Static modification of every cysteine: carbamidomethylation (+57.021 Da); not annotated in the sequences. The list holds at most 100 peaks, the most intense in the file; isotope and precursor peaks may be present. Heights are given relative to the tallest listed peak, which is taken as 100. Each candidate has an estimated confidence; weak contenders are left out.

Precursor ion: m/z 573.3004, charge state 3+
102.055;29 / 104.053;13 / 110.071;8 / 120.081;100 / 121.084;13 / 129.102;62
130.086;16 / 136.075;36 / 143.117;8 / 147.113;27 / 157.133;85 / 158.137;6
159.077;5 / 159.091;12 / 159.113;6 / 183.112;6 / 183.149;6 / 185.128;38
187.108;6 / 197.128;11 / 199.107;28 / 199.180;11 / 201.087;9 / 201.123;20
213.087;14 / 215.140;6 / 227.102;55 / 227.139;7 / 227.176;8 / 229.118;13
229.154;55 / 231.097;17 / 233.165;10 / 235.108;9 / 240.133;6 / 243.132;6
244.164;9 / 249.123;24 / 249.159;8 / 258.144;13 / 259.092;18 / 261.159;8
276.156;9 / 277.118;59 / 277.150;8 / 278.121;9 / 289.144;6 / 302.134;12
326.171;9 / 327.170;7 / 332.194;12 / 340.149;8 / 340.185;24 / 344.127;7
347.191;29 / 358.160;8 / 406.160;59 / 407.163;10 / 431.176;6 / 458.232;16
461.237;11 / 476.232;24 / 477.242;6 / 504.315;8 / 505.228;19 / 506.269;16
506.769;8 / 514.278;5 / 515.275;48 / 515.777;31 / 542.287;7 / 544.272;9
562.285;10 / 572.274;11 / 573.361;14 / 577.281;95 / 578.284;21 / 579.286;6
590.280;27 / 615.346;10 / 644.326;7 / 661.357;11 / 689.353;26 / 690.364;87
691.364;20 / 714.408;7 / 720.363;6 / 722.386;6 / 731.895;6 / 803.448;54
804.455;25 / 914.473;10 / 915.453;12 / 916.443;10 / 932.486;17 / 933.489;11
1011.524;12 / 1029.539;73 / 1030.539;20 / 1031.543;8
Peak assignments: 147.113 [y1 +K]; 276.156 [y2 +E]; 347.191 [y3 +A]; 476.232 [y4 +E]; 577.281 [y5 +T]; 289.144 [y5++]; 690.364 [y6 +L]; 803.448 [y7 +L]; 932.486 [y8 +E]; 1029.539 [y9 +P]; 515.275 [y9++]; 185.128 [b2 +AL]; 332.194 [b3 +F]; 461.237 [b4 +E]; 590.280 [b5 +E]; 689.353 [b6 +V]; 915.453 [b8 +PE]; 129.102 [y1-H2O]; 130.086 [y1-NH3]; 258.144 [y2-H2O]; 914.473 [y8-H2O]; 1011.524 [y9-H2O]; 506.269 [y9-H2O++]; 157.133 [a2]; 562.285 [a5]; 661.357 [a6]; 197.128 [VP internal]; 199.107 [PE-CO internal]; 199.180 [LL-CO internal]; 201.087 [EA internal]; 201.123 [EV-CO internal]; 213.087 [TE-H2O internal]; 215.140 [LT internal]; 227.102 [PE internal]; 227.176 [LL internal]; 229.118 [EV internal]; 231.097 [TE internal]; 233.165 [LF-CO internal]; 243.132 [EL internal]; 249.123 [FE-CO internal]; 259.092 [EE internal]; 261.159 [LF internal]; 277.118 [FE internal]; 302.134 [TEA internal]; 326.171 [EVP internal]; 340.149 [EEV-H2O internal]; 340.185 [PEL internal]; 358.160 [EEV internal]; 406.160 [FEE internal]; 431.176 [TEAE internal]; 505.228 [FEEV internal]; 102.055 [Imm-E]; 120.081 [Imm-F]; 121.084 [Imm-F isotope]; 158.137 [a2 isotope]; 278.121 [FE internal isotope]; 407.163 [FEE internal isotope]; 506.769 [y9-H2O++ isotope]; 515.777 [y9++ isotope]; 578.284 [y5 isotope]; 579.286 [y5 2nd isotope]; 691.364 [y6 isotope]; 804.455 [y7 isotope]; 933.489 [y8 isotope]; 1030.539 [y9 isotope]; 1031.543 [y9 2nd isotope]
Top candidate: ALFEEVPELLTEAEK [confident, 99%]
Mods: none | Error: -1.6 ppm | Matched intensity: 82% | Precursor neutral mass: 1716.879 Da | Residues whose order the peaks leave open: A1-L2

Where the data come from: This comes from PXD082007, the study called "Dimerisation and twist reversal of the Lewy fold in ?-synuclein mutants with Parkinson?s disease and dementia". The sample was prepared from Homo sapiens. Experimental condition: material: brain; extract: sarkosyl-insoluble fraction; method: label-free LC-MS/MS, Q Exactive Plus. Peptides were produced with trypsin as the protease. For these spectra the fragmentation method was HCD.